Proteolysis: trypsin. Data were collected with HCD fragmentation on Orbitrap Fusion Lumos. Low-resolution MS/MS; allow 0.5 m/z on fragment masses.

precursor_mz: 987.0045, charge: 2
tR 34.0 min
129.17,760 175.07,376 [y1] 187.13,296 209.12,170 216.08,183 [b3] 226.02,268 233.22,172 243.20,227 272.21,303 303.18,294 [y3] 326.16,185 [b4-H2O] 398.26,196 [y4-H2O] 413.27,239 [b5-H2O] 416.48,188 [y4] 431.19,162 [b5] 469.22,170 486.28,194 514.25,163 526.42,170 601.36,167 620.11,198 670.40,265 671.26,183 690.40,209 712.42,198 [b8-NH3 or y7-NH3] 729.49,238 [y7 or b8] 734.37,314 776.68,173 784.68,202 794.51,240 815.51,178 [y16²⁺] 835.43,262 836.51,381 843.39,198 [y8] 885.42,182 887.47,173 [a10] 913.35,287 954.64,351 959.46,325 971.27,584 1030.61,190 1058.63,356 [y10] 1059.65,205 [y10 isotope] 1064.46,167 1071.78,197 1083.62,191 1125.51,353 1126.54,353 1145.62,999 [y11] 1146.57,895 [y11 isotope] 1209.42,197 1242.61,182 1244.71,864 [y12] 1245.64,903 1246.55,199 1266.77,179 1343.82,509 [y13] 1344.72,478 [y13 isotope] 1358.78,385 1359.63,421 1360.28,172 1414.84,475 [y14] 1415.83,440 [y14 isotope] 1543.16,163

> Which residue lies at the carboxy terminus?
Arginine, symbol R.

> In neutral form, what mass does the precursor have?
1971.994 Da, found by subtracting 1.00728 from the m/z and multiplying the difference by 2.

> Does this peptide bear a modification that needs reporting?
The answer is no.

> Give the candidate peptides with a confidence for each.
1. GSAQSQAVVSSQNEALLGAR 0.99